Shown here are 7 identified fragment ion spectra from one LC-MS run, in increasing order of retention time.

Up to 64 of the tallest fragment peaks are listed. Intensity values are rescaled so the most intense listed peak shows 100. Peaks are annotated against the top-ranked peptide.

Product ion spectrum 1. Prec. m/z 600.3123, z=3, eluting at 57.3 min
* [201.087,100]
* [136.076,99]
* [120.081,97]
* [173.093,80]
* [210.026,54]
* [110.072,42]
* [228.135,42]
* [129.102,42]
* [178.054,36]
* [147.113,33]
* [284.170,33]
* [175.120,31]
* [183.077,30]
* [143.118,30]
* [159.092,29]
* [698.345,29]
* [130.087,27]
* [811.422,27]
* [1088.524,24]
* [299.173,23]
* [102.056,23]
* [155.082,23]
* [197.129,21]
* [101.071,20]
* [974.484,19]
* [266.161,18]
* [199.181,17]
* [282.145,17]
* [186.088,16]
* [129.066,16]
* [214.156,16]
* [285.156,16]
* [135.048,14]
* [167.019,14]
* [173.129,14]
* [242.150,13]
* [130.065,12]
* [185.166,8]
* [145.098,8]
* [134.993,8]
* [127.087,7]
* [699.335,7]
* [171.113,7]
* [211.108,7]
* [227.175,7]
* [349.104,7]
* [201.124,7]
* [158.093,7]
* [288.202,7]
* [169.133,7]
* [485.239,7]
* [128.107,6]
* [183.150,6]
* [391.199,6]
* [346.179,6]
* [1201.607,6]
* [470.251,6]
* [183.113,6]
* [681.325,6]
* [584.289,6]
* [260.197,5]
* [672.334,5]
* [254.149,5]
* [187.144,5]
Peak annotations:
m/z 147.11: y(1)
m/z 284.17: y(2)
m/z 470.25: y(3)
m/z 584.29: y(4)
m/z 698.35: y(5)
m/z 811.42: y(6)
m/z 974.48: y(7)
m/z 1088.52: y(8)
m/z 1201.61: y(9)
m/z 201.09: b(2)
m/z 485.24: b(5)
m/z 129.10: y(1)-H2O
m/z 130.09: y(1)-NH3
m/z 266.16: y(2)-H2O
m/z 183.08: b(2)-H2O
m/z 282.15: b(3)-H2O
m/z 102.06: a(1)
m/z 173.09: a(2)
m/z 143.12: internal AV-CO
m/z 158.09: internal QG-CO
m/z 171.11: internal AV
m/z 186.09: internal QG
m/z 199.18: internal LL-CO
m/z 227.18: internal LL
m/z 228.14: internal VQ
m/z 285.16: internal VQG
m/z 299.17: internal AVQ
m/z 391.20: internal LNY
m/z 101.07: imm(Q)
m/z 110.07: imm(H)
m/z 136.08: imm(Y)
m/z 159.09: imm(W)
Best candidate: (ac)-SAVQGLLNYINNWHK
Probability correct: 0.99
Calculated mass: 1797.9162 Da; Share of listed intensity explained: 65%; Protein: Izumo sperm-egg fusion protein 4 (IZUMO4, Q1ZYL8); Observed mass: 1797.915 Da

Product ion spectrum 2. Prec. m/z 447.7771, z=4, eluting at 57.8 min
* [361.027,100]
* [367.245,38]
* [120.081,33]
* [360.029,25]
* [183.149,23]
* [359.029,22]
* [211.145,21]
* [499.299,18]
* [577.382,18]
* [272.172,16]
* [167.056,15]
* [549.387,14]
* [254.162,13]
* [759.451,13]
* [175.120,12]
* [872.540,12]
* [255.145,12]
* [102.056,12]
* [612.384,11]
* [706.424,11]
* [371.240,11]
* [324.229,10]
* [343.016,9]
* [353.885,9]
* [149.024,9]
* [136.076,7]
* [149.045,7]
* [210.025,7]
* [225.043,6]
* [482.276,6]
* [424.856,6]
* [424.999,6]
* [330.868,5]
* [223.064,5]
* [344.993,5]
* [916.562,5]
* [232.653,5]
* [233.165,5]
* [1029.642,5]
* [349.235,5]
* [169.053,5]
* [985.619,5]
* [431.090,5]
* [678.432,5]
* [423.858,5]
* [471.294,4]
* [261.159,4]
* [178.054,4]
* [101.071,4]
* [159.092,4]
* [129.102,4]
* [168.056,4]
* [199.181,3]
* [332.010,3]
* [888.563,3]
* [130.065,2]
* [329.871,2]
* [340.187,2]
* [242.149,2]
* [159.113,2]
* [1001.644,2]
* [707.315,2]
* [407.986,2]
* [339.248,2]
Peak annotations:
m/z 175.12: y(1)
m/z 272.17: y(2)
m/z 371.24: y(3)
m/z 499.30: y(4)
m/z 612.38: y(5)
m/z 759.45: y(6)
m/z 872.54: y(7)
m/z 985.62: y(8)
m/z 254.16: b(2)
m/z 367.25: b(3)
m/z 232.65: b(4)++
m/z 577.38: b(5)
m/z 706.42: b(6)
m/z 916.56: b(8)
m/z 1029.64: b(9)
m/z 255.15: y(2)-NH3
m/z 482.28: y(4)-NH3
m/z 349.24: b(3)-H2O
m/z 339.25: a(3)
m/z 549.39: a(5)
m/z 678.43: a(6)
m/z 888.56: a(8)
m/z 1001.64: a(9)
m/z 324.23: internal LPL
m/z 340.19: internal PLE
m/z 471.29: internal PLLF
m/z 101.07: imm(Q)
m/z 102.06: imm(E)
m/z 120.08: imm(F)
Best candidate: RPLPLEPLLFLQVPR
Probability correct: 0.99
Calculated mass: 1787.0822 Da; Share of listed intensity explained: 47%; Protein: Testis-expressed protein 47 (TEX47, Q8TBZ9); Observed mass: 1787.079 Da

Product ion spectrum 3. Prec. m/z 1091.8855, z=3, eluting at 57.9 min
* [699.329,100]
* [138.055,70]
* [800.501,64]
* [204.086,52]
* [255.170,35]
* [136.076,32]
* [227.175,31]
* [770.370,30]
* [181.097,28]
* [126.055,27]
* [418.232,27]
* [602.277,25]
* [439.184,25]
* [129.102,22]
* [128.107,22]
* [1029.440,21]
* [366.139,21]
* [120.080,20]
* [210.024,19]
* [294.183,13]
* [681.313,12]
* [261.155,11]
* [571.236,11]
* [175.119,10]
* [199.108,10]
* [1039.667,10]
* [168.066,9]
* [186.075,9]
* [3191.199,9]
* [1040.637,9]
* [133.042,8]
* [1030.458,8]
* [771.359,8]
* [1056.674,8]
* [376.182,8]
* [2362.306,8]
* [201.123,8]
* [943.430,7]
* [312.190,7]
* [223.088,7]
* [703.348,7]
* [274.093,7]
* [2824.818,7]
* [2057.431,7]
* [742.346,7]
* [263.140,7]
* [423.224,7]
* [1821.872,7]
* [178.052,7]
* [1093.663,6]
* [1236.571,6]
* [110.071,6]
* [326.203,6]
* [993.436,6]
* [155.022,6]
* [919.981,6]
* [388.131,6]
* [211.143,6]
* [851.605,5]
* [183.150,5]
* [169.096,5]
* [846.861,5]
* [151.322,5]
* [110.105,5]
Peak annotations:
m/z 261.16: y(2)
m/z 376.18: y(3)
m/z 602.28: y(5)
m/z 699.33: y(6)
m/z 770.37: y(7)
m/z 1029.44: y(10)
m/z 255.17: b(2)
m/z 418.23: b(3)
m/z 800.50: b(6)
m/z 1093.66: b(9)
m/z 129.10: y(1)-H2O
m/z 681.31: y(6)-H2O
m/z 128.11: a(1)
m/z 227.18: a(2)
m/z 169.10: internal AP
m/z 181.10: internal TP-H2O
m/z 199.11: internal TP
m/z 201.12: internal LS
m/z 263.14: internal VY
m/z 294.18: internal PPV
m/z 312.19: internal PTL
m/z 423.22: internal PPVE
m/z 439.18: internal PPED
m/z 133.04: imm(C(cam))
m/z 136.08: imm(Y)
Best candidate: (ac)-LVYLLRPPVESYC(cam)STPTLLSGDAPPEDNK
Probability correct: 0.90
Calculated mass: 3272.6275 Da; Share of listed intensity explained: 56%; Protein: Golgi-associated RAB2 interactor protein 3 (GARIN3, Q8TC56); Observed mass: 3272.635 Da

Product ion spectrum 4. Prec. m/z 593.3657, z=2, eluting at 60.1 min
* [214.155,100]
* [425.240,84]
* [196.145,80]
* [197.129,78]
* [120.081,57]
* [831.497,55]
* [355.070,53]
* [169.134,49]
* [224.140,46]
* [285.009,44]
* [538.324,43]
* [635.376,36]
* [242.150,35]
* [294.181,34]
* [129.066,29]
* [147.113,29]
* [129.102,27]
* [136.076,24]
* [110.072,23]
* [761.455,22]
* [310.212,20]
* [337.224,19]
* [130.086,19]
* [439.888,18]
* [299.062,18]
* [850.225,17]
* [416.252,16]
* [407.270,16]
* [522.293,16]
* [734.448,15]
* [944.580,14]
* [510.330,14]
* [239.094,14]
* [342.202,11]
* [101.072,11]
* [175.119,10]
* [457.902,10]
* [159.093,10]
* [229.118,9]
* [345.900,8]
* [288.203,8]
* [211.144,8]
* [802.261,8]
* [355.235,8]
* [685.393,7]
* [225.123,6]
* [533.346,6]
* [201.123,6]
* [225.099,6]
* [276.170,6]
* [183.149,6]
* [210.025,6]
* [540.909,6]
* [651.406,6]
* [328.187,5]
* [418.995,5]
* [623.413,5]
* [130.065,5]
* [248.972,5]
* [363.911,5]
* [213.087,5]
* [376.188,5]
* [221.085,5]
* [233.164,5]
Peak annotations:
m/z 147.11: y(1)
m/z 294.18: y(2)
m/z 407.27: y(3)
m/z 522.29: y(4)
m/z 635.38: y(5)
m/z 734.45: y(6)
m/z 831.50: y(7)
m/z 416.25: y(7)++
m/z 944.58: y(8)
m/z 242.15: b(2)
m/z 355.24: b(3)
m/z 129.10: y(1)-H2O
m/z 130.09: y(1)-NH3
m/z 276.17: y(2)-H2O
m/z 224.14: b(2)-H2O
m/z 225.12: b(2)-NH3
m/z 337.22: b(3)-H2O
m/z 533.35: b(5)-H2O
m/z 761.46: b(7)-H2O
m/z 101.07: a(1)
m/z 214.16: a(2)
m/z 169.13: internal PV-CO
m/z 183.15: internal LP-CO
m/z 197.13: internal PV
m/z 201.12: internal LN(deam)-CO
m/z 211.14: internal LP
m/z 229.12: internal LN(deam)
m/z 310.21: internal LPV
m/z 328.19: internal VLN(deam)
m/z 342.20: internal LN(deam)I
m/z 376.19: internal N(deam)IF
m/z 425.24: internal PVLN(deam)
m/z 538.32: internal PVLN(deam)I
m/z 685.39: internal PVLN(deam)IF
m/z 120.08: imm(F)
Best candidate: QILPVLN(deam)IFK
Probability correct: 0.99
Calculated mass: 1184.7169 Da; Share of listed intensity explained: 67%; Protein: Parkin coregulated gene protein (PACRG, Q96M98); Observed mass: 1184.717 Da

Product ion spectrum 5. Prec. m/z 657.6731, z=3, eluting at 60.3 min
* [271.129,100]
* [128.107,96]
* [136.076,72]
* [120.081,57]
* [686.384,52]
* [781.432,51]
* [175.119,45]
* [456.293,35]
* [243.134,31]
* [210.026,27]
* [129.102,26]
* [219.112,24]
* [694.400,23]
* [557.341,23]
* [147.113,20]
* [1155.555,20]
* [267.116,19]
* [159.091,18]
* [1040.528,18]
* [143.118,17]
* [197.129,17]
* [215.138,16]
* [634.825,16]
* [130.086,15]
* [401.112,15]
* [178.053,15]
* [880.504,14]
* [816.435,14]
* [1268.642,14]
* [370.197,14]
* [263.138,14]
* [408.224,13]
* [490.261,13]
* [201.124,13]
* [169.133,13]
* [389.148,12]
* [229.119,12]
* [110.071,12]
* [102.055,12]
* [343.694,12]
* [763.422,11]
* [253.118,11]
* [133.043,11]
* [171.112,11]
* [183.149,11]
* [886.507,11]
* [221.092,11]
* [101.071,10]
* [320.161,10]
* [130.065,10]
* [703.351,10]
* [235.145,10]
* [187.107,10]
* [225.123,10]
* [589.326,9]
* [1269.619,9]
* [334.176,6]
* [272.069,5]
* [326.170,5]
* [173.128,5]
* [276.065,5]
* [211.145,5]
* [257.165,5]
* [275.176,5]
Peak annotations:
m/z 175.12: y(1)
m/z 456.29: y(4)
m/z 557.34: y(5)
m/z 694.40: y(6)
m/z 781.43: y(7)
m/z 880.50: y(8)
m/z 1040.53: y(9)
m/z 1155.56: y(10)
m/z 1268.64: y(11)
m/z 634.83: y(11)++
m/z 271.13: b(2)
m/z 370.20: b(3)
m/z 763.42: y(7)-H2O
m/z 253.12: b(2)-H2O
m/z 128.11: a(1)
m/z 243.13: a(2)
m/z 143.12: internal GI-CO
m/z 171.11: internal GI
m/z 187.11: internal VS
m/z 201.12: internal LD-CO
m/z 221.09: internal YG
m/z 229.12: internal LD
m/z 235.15: internal VY-CO
m/z 263.14: internal VY
m/z 276.07: internal DC(cam)
m/z 320.16: internal VYG
m/z 334.18: internal YGI
m/z 389.15: internal LDC(cam)
m/z 110.07: imm(H)
m/z 133.04: imm(C(cam))
m/z 136.08: imm(Y)
Best candidate: (ac)-LDVYGILDC(cam)VSHTPALR
Probability correct: 0.99
Calculated mass: 1969.9931 Da; Share of listed intensity explained: 60%; Protein: Glutathione S-transferase omega-2 (GSTO2, Q9H4Y5); Observed mass: 1969.997 Da

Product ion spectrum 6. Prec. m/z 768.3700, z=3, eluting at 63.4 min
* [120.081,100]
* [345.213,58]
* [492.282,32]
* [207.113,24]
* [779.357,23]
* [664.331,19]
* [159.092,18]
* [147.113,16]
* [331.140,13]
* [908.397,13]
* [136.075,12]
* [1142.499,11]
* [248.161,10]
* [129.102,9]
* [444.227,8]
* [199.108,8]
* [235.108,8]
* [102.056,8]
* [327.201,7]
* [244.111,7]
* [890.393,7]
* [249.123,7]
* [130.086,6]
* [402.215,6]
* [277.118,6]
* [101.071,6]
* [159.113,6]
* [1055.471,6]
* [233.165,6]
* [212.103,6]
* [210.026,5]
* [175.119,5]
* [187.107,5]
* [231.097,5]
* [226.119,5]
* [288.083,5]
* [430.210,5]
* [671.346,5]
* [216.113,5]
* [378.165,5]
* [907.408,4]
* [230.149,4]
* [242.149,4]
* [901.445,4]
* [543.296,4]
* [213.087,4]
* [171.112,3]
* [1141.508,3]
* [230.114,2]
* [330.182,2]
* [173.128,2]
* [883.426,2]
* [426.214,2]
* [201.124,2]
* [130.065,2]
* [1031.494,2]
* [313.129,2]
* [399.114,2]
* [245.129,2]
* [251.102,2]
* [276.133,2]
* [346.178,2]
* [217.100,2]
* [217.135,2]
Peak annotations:
m/z 147.11: y(1)
m/z 248.16: y(2)
m/z 345.21: y(3)
m/z 492.28: y(4)
m/z 664.33: y(6)
m/z 779.36: y(7)
m/z 908.40: y(8)
m/z 1055.47: y(9)
m/z 1142.50: y(10)
m/z 187.11: b(2)
m/z 430.21: b(4)
m/z 543.30: b(5)
m/z 671.35: b(6)
m/z 901.45: b(8)
m/z 129.10: y(1)-H2O
m/z 130.09: y(1)-NH3
m/z 230.15: y(2)-H2O
m/z 327.20: y(3)-H2O
m/z 890.39: y(8)-H2O
m/z 226.12: b(3)-H2O
m/z 883.43: b(8)-H2O
m/z 1031.49: b(9)-NH3
m/z 159.11: a(2)
m/z 402.22: a(4)
m/z 171.11: internal PT-CO
m/z 173.13: internal LS-CO
m/z 199.11: internal PT
m/z 201.12: internal LS
m/z 207.11: internal SF-CO
m/z 212.10: internal QT-H2O
m/z 213.09: internal TE-H2O
m/z 216.11: internal GW-CO
m/z 217.14: internal FP-CO
m/z 230.11: internal QT
m/z 231.10: internal TE
m/z 235.11: internal SF
m/z 242.15: internal LQ
m/z 244.11: internal GW
m/z 245.13: internal FP
m/z 249.12: internal EF-CO
m/z 277.12: internal EF
m/z 288.08: internal DGD
m/z 313.13: internal SGW-H2O
m/z 331.14: internal SGW
m/z 346.18: internal FPT
m/z 378.17: internal TEF
m/z 444.23: internal SGWL
m/z 101.07: imm(Q)
m/z 102.06: imm(E)
m/z 120.08: imm(F)
m/z 159.09: imm(W)
Best candidate: VSGWLQTEFLSFQ(deam)DGDFPTK
Probability correct: 0.99
Calculated mass: 2302.0794 Da; Share of listed intensity explained: 92%; Protein: Acrosin-binding protein (ACRBP, Q8NEB7); Observed mass: 2302.088 Da

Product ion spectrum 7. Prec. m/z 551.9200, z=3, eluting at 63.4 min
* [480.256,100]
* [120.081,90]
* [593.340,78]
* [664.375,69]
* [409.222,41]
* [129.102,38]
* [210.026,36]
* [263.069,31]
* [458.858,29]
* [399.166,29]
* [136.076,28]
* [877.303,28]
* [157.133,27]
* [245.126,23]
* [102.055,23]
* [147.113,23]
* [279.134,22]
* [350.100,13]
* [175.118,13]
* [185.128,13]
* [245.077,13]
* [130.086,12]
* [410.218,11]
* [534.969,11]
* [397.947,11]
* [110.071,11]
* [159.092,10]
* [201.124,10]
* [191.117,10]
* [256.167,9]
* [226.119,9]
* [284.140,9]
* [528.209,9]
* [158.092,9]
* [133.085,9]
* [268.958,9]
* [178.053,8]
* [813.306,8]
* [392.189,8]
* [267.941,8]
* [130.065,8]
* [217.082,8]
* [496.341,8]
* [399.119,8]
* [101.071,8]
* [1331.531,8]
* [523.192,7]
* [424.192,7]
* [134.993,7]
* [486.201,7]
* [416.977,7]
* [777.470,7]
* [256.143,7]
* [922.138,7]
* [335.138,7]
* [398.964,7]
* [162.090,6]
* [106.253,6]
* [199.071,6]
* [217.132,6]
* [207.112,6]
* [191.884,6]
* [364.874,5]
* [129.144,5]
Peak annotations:
m/z 175.12: y(1)
m/z 409.22: y(3)
m/z 480.26: y(4)
m/z 593.34: y(5)
m/z 664.38: y(6)
m/z 777.47: y(7)
m/z 263.07: b(2)
m/z 350.10: b(3)
m/z 877.30: b(7)
m/z 158.09: y(1)-NH3
m/z 245.13: y(2)-NH3
m/z 392.19: y(3)-NH3
m/z 199.07: b(2)-CH4SO
m/z 813.31: b(7)-CH4SO
m/z 157.13: internal LA-CO
m/z 185.13: internal LA
m/z 217.08: internal DE-CO
m/z 245.08: internal DE
m/z 256.14: internal PW-CO
m/z 256.17: internal ALA
m/z 284.14: internal PW
m/z 399.17: internal PWD
m/z 486.20: internal DSPW
m/z 528.21: internal PWDE
m/z 102.06: imm(E)
m/z 120.08: imm(F)
m/z 159.09: imm(W)
Best candidate: M(ox)DSPWDELALAFSR
Probability correct: 0.90
Calculated mass: 1652.7505 Da; Share of listed intensity explained: 62%; Protein: Trimeric intracellular cation channel type B (TMEM38B, Q9NVV0); Observed mass: 1652.738 Da

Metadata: The sample analysed here came from Homo sapiens. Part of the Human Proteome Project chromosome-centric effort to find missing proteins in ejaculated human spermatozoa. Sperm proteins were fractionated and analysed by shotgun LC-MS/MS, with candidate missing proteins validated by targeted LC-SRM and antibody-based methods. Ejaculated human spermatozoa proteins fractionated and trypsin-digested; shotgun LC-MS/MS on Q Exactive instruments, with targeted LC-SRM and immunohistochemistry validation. Sample conditions: material: ejaculated spermatozoa. Digestion was done with trypsin. The fragments were produced by HCD.